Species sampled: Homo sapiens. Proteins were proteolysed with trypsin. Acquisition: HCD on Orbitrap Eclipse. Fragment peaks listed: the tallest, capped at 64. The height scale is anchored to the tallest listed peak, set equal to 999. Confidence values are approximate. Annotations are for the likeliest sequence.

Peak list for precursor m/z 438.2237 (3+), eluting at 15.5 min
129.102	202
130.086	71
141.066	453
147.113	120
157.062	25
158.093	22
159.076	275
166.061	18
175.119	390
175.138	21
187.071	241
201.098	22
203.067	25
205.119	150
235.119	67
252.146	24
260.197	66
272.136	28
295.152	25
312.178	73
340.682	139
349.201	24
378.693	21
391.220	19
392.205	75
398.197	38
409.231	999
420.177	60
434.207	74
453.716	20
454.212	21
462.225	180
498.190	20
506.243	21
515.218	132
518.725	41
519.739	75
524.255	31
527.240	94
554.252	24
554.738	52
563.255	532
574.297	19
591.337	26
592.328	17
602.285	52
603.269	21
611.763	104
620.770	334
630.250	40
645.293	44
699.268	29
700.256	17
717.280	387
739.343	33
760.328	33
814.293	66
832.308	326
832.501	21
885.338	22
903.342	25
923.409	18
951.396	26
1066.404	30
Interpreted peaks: none
Best hit: no confident match